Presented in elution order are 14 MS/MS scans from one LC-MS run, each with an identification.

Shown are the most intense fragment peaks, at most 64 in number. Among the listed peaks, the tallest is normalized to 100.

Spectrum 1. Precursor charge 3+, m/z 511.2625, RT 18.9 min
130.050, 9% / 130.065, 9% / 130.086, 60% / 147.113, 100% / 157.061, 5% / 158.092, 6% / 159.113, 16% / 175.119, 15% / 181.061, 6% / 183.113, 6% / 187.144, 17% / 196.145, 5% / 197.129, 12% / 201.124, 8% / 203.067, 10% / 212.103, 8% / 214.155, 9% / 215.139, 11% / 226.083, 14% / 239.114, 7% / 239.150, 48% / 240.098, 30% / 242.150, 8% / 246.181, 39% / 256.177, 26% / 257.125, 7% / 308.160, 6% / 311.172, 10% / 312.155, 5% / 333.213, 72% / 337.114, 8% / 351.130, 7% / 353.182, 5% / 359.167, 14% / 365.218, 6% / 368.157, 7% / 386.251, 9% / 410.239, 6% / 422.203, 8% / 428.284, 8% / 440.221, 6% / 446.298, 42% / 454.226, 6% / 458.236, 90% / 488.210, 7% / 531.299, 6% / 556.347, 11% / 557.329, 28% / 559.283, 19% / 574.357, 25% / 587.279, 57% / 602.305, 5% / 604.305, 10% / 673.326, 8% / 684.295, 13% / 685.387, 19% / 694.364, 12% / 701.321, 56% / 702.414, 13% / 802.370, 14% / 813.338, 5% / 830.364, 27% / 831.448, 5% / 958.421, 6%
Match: VRSDENEQQLSVK
Certainty: very high, 99%
Other contenders: none close
Intensity explained: 76%
Bond coverage: 10 of 12
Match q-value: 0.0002
Protein: Complement C1s subcomponent (MASP1, A0A3Q2HA46)
Peaks accounted for: y1-NH3 (130.086); y1 (147.113); internal LS-H2O (183.113); internal LS (201.124); internal SD (203.067); internal QL-CO (214.155); y4-NH3++ (215.139); b2-NH3 (239.150); internal QL (242.150); y2 (246.181); b2 (256.177); internal QQ (257.125); y3 (333.213); internal RSD (359.167); y4-H2O (428.284); b4-H2O (440.221); y4 (446.298); b4 (458.236); internal RSDE (488.210); y5-H2O (556.347); y5-NH3 (557.329); a5 (559.283); y5 (574.357); b5 (587.279); a6 (673.326); b6-NH3 (684.295); y6-NH3 (685.387); b6 (701.321); y6 (702.414); a7 (802.370); b7-NH3 (813.338); b7 (830.364); b8 (958.421)

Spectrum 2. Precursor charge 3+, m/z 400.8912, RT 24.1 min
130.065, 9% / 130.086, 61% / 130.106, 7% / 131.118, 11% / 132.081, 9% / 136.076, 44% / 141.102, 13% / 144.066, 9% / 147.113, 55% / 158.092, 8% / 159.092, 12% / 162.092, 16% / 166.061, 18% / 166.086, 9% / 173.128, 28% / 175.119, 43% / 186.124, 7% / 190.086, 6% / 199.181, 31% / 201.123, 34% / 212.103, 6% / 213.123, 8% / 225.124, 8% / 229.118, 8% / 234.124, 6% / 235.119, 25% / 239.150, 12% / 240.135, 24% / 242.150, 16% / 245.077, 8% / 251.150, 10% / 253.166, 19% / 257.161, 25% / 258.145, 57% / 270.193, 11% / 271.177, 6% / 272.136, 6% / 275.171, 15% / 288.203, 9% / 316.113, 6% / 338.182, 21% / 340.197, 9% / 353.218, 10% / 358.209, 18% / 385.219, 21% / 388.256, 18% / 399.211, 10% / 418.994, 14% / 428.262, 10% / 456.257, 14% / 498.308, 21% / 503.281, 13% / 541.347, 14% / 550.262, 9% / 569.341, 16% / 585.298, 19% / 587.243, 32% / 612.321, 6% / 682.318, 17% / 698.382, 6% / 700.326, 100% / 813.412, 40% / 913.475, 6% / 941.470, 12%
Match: LLRDAEDLQK
Certainty: very high, 98%
Other contenders: none close
Intensity explained: 35%
Bond coverage: 6 of 9
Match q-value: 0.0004
Protein: Apolipoprotein E (APOE, F6VBP9)
Peaks accounted for: y1-NH3 (130.086); y1 (147.113); a2 (199.181); y2-H2O (257.161); y2-NH3 (258.145); y2 (275.171); internal DAE (316.113); internal LRD (385.219); y3 (388.256); internal LRDA (456.257); b4 (498.308); y4 (503.281); a5 (541.347); b5 (569.341); b6 (698.382); b7 (813.412)

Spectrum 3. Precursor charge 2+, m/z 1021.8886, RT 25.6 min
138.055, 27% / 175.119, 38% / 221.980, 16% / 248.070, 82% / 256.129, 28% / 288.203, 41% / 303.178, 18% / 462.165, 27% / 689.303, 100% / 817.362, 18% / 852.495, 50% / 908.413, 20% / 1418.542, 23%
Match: SC(cam)VDVNEC(cam)DM(ox)GAPC(cam)EQR
Certainty: high, 90%
Other contenders: none close
Intensity explained: 63%
Bond coverage: 6 of 16
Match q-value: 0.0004
Protein: EGF-containing fibulin-like extracellular matrix protein 2 (EFEMP2, A0A5F5PL54)
Peaks accounted for: y1 (175.119); b2 (248.070); y2 (303.178); b4 (462.165); y5 (689.303); y7 (817.362); y12-CH4SO (1418.542)

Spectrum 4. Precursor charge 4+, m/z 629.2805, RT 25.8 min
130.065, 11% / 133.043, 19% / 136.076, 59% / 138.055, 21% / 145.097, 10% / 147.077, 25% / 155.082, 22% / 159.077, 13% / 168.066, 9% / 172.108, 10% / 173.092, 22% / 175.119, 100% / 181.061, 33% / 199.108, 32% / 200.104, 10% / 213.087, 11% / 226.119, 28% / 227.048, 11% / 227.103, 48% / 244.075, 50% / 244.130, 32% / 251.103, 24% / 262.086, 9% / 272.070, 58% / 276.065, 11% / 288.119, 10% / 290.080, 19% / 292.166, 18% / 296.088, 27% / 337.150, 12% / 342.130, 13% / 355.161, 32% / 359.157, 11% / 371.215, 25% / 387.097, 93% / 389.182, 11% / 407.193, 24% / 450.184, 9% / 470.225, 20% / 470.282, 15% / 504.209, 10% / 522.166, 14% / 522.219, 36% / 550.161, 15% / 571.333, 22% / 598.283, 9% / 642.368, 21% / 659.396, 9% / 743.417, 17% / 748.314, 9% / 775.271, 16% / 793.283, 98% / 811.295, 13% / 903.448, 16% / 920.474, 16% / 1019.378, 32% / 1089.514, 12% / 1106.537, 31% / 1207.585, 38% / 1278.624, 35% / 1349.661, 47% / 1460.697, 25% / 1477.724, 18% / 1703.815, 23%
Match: EC(cam)DYKDPEQAATGEC(cam)TATVGRR
Certainty: high, 90%
Other contenders: none close
Intensity explained: 81%
Bond coverage: 10 of 21
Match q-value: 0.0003
Protein: Thiol proteinase inhibitor (KNG1, A0A5F5PUE2)
Peaks accounted for: imm. C(cam) (133.043); imm. Y (136.076); internal AT-CO (145.097); internal AT-H2O (155.082); internal TG (159.077); internal QA-CO (172.108); internal AT (173.092); y1 (175.119); internal PE-CO (199.108); internal QA (200.104); internal DP (213.087); internal PE (227.103); internal KD (244.130); a2 (262.086); b2-H2O (272.070); internal C(cam)D (276.065); internal TGE (288.119); b2 (290.080); internal YK (292.166); internal PEQ-H2O (337.150); internal DPE (342.130); internal PEQ (355.161); internal ATGE (359.157); y3-NH3 (371.215); b3-H2O (387.097); internal DYK (407.193); internal KDPE (470.225); y4-NH3 (470.282); internal DYKD (522.219); b4-H2O (550.161); y5-NH3 (571.333); internal PEQAAT (598.283); y6-NH3 (642.368); y6 (659.396); y7-NH3 (743.417); b6-H2O (793.283); b6 (811.295); y8-NH3 (903.448); y8 (920.474); b8-H2O (1019.378); y10-NH3 (1089.514); y10 (1106.537); y11 (1207.585); y12 (1278.624); y13 (1349.661); y14-NH3 (1460.697); y14 (1477.724); y16 (1703.815)

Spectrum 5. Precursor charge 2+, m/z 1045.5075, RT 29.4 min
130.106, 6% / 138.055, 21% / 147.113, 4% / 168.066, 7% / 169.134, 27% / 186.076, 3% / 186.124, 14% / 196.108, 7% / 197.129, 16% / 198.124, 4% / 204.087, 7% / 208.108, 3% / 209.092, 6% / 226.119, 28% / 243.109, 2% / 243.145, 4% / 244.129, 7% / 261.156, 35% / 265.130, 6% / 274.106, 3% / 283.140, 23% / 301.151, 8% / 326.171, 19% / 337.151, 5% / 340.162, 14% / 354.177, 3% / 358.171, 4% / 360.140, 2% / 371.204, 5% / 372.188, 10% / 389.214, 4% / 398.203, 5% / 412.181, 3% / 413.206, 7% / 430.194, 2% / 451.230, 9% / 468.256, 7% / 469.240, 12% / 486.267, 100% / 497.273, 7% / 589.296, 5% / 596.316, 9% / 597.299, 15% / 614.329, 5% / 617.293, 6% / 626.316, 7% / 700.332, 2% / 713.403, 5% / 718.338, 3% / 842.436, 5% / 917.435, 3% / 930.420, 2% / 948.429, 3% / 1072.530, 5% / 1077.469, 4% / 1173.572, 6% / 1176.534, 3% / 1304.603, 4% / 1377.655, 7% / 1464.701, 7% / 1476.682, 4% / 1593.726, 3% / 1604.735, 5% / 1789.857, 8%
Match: DGKPVESGFTTEEVQPQNK
Certainty: very high, 98%
Other contenders: none close
Intensity explained: 78%
Bond coverage: 14 of 18
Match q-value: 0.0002
Protein: Ig mu chain C region (IGHM, A0A3Q2H908)
Peaks accounted for: y1 (147.113); internal PV-CO (169.134); internal GK (186.124); internal PV (197.129); internal QP-CO (198.124); internal QP (226.119); internal QN (243.109); y2-H2O (243.145); y2-NH3 (244.129); y2 (261.156); b3-H2O (283.140); b3 (301.151); internal PVE (326.171); internal PQN (340.162); internal QPQ (354.177); internal TEE (360.140); y3-H2O (371.204); y3-NH3 (372.188); y3 (389.214); b4 (398.203); internal PVES (413.206); y4-H2O (468.256); y4-NH3 (469.240); y4 (486.267); b5 (497.273); y5-NH3 (597.299); y5 (614.329); internal PVESGF (617.293); b6 (626.316); y6 (713.403); y7 (842.436); b9 (917.435); y9 (1072.530); y10 (1173.572); y12 (1377.655); y13 (1464.701); b14 (1476.682); y14 (1593.726); b15 (1604.735); y16 (1789.857)

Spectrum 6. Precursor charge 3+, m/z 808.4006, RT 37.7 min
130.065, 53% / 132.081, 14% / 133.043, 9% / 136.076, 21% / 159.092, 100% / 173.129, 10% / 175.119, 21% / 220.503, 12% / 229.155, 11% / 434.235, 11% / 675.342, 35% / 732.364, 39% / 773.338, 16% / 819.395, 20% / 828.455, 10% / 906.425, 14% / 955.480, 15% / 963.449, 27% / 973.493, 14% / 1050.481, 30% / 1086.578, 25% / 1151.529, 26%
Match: KPGSSGTLSASIWTSGSSGPGSASTR
Certainty: high, 90%
Other contenders: none close
Intensity explained: 68%
Bond coverage: 11 of 25
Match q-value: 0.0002
Peaks accounted for: imm. W (159.092); y1 (175.119); y4 (434.235); y7 (675.342); y8 (732.364); y9 (819.395); y10 (906.425); y11 (963.449); b11 (973.493); y12 (1050.481); b12 (1086.578); y13 (1151.529)

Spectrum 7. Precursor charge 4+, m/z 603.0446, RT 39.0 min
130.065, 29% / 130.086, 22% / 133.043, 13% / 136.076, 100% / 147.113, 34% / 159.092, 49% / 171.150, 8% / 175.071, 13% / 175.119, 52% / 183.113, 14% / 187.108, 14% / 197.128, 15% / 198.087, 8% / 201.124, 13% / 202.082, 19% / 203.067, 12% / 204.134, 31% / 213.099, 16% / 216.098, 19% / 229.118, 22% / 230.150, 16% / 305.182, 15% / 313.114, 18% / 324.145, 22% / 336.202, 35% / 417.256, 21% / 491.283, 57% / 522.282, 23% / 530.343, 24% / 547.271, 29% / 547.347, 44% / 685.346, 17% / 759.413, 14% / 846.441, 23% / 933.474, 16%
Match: VVHWYFSQLDSNSSNDINKR
Certainty: high, 90%
Other contenders: none close
Intensity explained: 58%
Bond coverage: 9 of 19
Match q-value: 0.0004
Protein: SPARC related modular calcium binding 1 (SMOC1, A0A5F5PLF7)
Peaks accounted for: imm. Y (136.076); imm. W (159.092); a2 (171.150); internal SS (175.071); y1 (175.119); internal SQ-H2O (198.087); internal LD-CO (201.124); internal SN (202.082); internal DS (203.067); internal SQ (216.098); internal LD (229.118); internal HW (324.145); b3 (336.202); y3 (417.256); b4 (522.282); y4 (530.343); b5 (685.346); y6 (759.413); y7 (846.441); y8 (933.474)

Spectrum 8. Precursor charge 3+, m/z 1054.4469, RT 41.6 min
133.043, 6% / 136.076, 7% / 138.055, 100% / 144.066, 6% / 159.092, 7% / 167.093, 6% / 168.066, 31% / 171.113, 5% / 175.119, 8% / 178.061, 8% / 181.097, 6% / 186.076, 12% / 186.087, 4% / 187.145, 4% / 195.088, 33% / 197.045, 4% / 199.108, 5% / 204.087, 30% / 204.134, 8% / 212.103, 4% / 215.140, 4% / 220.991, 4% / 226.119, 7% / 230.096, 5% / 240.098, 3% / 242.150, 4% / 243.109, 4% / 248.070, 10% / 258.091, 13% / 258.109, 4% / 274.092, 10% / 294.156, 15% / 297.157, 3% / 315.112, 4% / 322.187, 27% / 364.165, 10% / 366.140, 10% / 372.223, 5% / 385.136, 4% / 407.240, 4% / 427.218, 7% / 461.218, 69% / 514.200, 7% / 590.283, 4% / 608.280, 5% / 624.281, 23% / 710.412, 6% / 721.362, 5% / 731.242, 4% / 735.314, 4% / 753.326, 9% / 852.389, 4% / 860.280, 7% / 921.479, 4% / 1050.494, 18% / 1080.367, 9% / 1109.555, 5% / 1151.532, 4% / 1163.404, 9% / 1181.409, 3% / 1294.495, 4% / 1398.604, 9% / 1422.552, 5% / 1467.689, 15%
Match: SC(cam)WC(cam)HEGYTLQANGVSC(cam)TPTVEYPC(cam)GK
Certainty: very high, 99%
Other contenders: none close
Intensity explained: 36%
Bond coverage: 16 of 26
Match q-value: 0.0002
Protein: Coagulation factor VII (F7, F7ABW7)
Peaks accounted for: imm. C(cam) (133.043); imm. Y (136.076); imm. W (159.092); y2 (204.134); internal ANG (243.109); b2 (248.070); internal PC(cam)G (315.112); y3 (364.165); internal PTVE (427.218); y4 (461.218); internal PTVEY (590.283); y5 (624.281); b5 (731.242); y6-H2O (735.314); y6 (753.326); y7 (852.389); b6 (860.280); y9 (1050.494); b8 (1080.367); y10 (1151.532); b9-H2O (1163.404); b9 (1181.409); b10 (1294.495); y12 (1398.604); b11 (1422.552)

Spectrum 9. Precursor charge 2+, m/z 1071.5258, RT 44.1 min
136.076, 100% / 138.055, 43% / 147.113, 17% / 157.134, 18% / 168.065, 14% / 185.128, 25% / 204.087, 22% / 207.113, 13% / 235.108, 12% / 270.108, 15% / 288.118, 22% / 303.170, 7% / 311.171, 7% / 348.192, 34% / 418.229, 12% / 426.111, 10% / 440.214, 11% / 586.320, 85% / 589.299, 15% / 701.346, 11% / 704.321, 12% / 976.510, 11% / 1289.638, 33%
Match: ALYASEAFPTDFKDPAAAEK
Certainty: high, 90%
Other contenders: none close
Intensity explained: 83%
Bond coverage: 8 of 19
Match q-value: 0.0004
Protein: Serpin family A member 3 (SERPINA3, F6ZLR1)
Peaks accounted for: imm. Y (136.076); y1 (147.113); a2 (157.134); b2 (185.128); internal YA-CO (207.113); internal YA (235.108); internal ASE-H2O (270.108); internal ASE (288.118); internal PAAA (311.171); b3 (348.192); y4 (418.229); internal PAAAE (440.214); y6 (586.320); internal PTDFK (589.299); y7 (701.346); internal PTDFKD (704.321); y9 (976.510); y12 (1289.638)

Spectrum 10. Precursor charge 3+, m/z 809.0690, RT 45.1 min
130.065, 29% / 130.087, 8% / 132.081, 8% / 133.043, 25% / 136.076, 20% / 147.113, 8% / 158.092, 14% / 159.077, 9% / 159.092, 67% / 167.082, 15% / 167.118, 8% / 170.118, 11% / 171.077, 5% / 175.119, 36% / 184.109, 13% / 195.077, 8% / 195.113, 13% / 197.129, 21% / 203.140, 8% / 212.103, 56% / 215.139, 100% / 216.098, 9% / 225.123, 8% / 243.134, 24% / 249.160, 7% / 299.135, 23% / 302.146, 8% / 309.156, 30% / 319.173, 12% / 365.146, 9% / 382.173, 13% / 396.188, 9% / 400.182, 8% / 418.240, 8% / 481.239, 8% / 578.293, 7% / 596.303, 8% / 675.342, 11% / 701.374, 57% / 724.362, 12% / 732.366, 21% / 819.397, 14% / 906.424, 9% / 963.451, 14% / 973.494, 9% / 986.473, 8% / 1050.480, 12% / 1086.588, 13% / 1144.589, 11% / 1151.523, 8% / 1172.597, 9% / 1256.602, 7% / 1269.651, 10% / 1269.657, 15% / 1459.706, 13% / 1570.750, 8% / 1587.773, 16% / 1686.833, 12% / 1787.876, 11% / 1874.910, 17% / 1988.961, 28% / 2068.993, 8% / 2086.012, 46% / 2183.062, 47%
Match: EIPPNSTVQWEEASRPWVSGR
Certainty: very high, 99%
Other contenders: none close
Intensity explained: 66%
Bond coverage: 13 of 20
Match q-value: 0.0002
Protein: Coagulation factor XIII A chain (F13A1, F6UZI2)
Peaks accounted for: y1-NH3 (158.092); internal AS (159.077); imm. W (159.092); internal PP-CO (167.118); y1 (175.119); internal PN-CO (184.109); internal PP (195.113); internal PN (212.103); a2 (215.139); b2-H2O (225.123); b2 (243.134); internal PNS (299.135); y3-NH3 (302.146); internal PPN (309.156); y3 (319.173); internal PPNS (396.188); internal PNST (400.182); y4 (418.240); internal PPNSTV (596.303); y6 (701.374); y17-NH3++ (986.473); y10 (1144.589); y11-NH3 (1256.602); y12 (1459.706); y13-NH3 (1570.750); y13 (1587.773); y14 (1686.833); y15 (1787.876); y16 (1874.910); y17 (1988.961); y18-NH3 (2068.993); y18 (2086.012); y19 (2183.062)

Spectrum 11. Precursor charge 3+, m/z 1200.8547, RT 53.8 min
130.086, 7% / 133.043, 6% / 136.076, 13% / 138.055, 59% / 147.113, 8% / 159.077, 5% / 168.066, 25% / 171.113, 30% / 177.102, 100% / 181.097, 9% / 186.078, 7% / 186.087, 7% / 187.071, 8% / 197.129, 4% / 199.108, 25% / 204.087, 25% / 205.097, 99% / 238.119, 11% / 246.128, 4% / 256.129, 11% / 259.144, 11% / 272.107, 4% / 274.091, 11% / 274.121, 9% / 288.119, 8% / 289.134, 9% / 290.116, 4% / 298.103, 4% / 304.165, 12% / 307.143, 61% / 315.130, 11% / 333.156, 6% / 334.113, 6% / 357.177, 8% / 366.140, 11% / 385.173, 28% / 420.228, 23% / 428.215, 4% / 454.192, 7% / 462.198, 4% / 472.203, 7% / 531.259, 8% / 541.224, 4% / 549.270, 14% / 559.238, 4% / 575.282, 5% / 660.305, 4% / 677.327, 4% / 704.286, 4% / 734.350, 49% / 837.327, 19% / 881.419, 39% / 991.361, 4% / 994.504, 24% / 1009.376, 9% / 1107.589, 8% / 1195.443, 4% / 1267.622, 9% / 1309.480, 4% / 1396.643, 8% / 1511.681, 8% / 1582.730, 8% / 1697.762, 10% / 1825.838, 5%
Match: GFVPTGESSYDGDGENYKDADEC(cam)LLFGQEIC(cam)K
Certainty: very high, 99%
Other contenders: none close
Intensity explained: 75%
Bond coverage: 16 of 31
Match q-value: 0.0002
Protein: Latent-transforming growth factor beta-binding protein 1 (LTBP1, F6W6E8)
Peaks accounted for: y1-NH3 (130.086); imm. C(cam) (133.043); imm. Y (136.076); y1 (147.113); internal TG (159.077); internal PT-CO (171.113); a2 (177.102); internal PT-H2O (181.097); internal GQ (186.087); internal GE (187.071); internal VP (197.129); internal PT (199.108); b2 (205.097); internal PTG-H2O (238.119); internal C(cam)L-CO (246.128); internal PTG (256.129); internal C(cam)L (274.121); internal TGE (288.119); y2-H2O (289.134); y2-NH3 (290.116); b3 (304.165); y2 (307.143); internal GQE (315.130); internal FGQ (333.156); internal PTGE (385.173); y3 (420.228); internal GQEI (428.215); internal FGQE (462.198); internal PTGES (472.203); y4-H2O (531.259); y4 (549.270); internal PTGESS (559.238); y5-NH3 (660.305); y5 (677.327); y6 (734.350); y7 (881.419); y8 (994.504); y9 (1107.589); y10 (1267.622); y12 (1511.681); y13 (1582.730); y14 (1697.762); y15 (1825.838)

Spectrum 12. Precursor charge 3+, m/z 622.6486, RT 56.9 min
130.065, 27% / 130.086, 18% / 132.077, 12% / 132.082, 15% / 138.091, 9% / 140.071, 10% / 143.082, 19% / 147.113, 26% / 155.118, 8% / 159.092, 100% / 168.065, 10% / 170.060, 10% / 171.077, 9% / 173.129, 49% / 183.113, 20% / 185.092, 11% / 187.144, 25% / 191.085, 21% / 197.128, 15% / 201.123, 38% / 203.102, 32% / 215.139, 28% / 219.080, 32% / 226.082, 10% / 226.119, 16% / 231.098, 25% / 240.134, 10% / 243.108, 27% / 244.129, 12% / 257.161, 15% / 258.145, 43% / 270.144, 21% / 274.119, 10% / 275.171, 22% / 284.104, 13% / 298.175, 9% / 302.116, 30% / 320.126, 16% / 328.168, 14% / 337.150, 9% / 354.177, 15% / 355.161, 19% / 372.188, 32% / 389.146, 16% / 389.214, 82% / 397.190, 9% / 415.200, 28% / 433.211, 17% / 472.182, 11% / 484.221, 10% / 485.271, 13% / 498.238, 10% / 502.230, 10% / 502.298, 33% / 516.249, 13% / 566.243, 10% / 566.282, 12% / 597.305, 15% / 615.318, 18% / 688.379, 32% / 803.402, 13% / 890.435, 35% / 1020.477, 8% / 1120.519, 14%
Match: VTSMLTITESDWLNQK
Certainty: very high, 99%
Other contenders: none close
Intensity explained: 73%
Bond coverage: 9 of 15
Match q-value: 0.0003
Protein: Ig mu chain C region (IGHM, A0A3Q2H908)
Peaks accounted for: y1-NH3 (130.086); y2++ (138.091); y1 (147.113); imm. W (159.092); a2 (173.129); b2-H2O (183.113); internal LT-CO (187.144); internal SM-CO (191.085); internal LT-H2O (197.128); b2 (201.123); internal TE-CO (203.102); internal LT (215.139); internal SM (219.080); internal TE (231.098); internal NQ (243.108); y2-H2O (257.161); y2-NH3 (258.145); b3-H2O (270.144); internal DW-CO (274.119); y2 (275.171); internal DW (302.116); internal TSM (320.126); y3-NH3 (372.188); internal SDW (389.146); y3 (389.214); internal DWL (415.200); internal TSML (433.211); y4-NH3 (485.271); internal SDWL (502.230); y4 (502.298); b6-H2O (615.318); y5 (688.379); y6 (803.402); y7 (890.435); y9 (1120.519)

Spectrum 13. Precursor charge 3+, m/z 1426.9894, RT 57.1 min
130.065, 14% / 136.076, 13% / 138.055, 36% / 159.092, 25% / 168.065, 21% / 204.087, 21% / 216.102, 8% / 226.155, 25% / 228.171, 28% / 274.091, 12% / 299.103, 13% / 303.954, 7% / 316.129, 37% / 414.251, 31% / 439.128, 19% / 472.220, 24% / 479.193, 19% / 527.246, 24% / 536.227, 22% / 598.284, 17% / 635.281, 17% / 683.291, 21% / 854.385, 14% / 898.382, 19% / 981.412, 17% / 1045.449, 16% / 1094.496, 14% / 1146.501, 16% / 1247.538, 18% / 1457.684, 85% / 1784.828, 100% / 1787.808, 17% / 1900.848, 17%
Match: VKWEYC(cam)DISAC(cam)SALDVAGPKEDPTEPLTTFSQFGSC(cam)GR
Certainty: high, 90%
Other contenders: none close
Intensity explained: 67%
Bond coverage: 12 of 37
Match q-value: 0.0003
Protein: Factor VII-activating protease (HABP2, A0A5F5PJC3)
Peaks accounted for: imm. Y (136.076); imm. W (159.092); internal PK (226.155); b2 (228.171); internal WE (316.129); b3 (414.251); internal YC(cam)D (439.128); internal WEY (479.193); y5 (536.227); y6 (683.291); y8 (898.382); b7 (981.412); y9 (1045.449); b8 (1094.496); y10 (1146.501); y11 (1247.538); y13 (1457.684); y16 (1784.828)

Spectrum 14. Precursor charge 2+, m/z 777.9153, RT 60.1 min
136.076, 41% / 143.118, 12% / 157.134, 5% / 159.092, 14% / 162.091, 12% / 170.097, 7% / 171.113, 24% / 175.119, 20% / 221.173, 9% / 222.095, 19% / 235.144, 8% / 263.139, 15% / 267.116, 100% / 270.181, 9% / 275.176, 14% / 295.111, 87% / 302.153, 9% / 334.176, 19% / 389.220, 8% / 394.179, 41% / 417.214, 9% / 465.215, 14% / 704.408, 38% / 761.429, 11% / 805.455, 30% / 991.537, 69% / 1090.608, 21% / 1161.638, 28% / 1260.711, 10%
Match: MYVAVWTPYGVIR
Certainty: high, 90%
Other contenders: none close
Intensity explained: 86%
Bond coverage: 7 of 12
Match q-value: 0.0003
Protein: Coagulation factor XIII A chain (F13A1, F6UZI2)
Peaks accounted for: imm. Y (136.076); internal VA-CO (143.118); imm. W (159.092); internal VA (171.113); y1 (175.119); internal YV-CO (235.144); internal YV (263.139); a2 (267.116); internal VAV (270.181); b2 (295.111); internal YVA (334.176); b3 (394.179); internal PYGV (417.214); b4 (465.215); y6 (704.408); y7 (805.455); y8 (991.537); y9 (1090.608); y10 (1161.638); y11 (1260.711)

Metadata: Sample: Equus caballus. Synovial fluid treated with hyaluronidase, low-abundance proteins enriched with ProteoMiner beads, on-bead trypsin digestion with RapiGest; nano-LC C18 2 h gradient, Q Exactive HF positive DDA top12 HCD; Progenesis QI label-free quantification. The sample: material: synovial fluid; health: osteoarthritis; extract: ProteoMiner low-abundance protein enrichment, on-bead tryptic digest. The enzyme used for digestion was trypsin.